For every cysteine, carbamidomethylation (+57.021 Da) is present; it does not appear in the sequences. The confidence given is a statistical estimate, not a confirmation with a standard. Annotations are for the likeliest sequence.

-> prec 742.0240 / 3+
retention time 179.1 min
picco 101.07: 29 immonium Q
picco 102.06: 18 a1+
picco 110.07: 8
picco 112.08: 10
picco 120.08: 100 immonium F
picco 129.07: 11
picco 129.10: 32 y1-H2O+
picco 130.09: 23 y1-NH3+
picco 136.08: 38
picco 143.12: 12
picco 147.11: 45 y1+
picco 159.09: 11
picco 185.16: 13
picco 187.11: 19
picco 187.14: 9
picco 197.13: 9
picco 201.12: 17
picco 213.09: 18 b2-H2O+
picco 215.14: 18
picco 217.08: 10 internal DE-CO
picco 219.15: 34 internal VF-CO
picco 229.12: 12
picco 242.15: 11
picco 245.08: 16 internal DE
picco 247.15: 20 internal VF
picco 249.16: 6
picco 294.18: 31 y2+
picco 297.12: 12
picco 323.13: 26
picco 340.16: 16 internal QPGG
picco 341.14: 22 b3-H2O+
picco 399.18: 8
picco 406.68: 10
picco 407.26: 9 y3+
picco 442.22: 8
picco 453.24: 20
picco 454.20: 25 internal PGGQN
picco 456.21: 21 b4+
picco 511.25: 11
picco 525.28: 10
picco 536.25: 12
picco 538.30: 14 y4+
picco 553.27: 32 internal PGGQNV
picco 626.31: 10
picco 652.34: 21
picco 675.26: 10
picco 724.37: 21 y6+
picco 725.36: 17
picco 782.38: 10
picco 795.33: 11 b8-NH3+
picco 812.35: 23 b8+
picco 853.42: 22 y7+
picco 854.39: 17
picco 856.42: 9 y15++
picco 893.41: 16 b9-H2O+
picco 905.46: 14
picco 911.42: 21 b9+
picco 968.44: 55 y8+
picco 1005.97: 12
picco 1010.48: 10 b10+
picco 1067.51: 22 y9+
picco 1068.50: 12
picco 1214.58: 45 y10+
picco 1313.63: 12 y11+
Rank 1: ETQPGGQNVVFVDEGEMIFK
Posterior probability: 99%
Mods: none; Formula: C98H150N24O33S; Share of listed intensity explained: 64%; Bonds covered: 13 of 19; Residues whose order the peaks leave open: E1-P4, G6-N8, G15-E16

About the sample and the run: The sample under study is from Homo sapiens. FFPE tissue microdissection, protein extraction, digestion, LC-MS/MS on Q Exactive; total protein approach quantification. Experimental condition: material: colorectal tissue, microdissected cells (FFPE); clinical group: adenoma. Digestion was done with trypsin. Peptide fragmentation: HCD.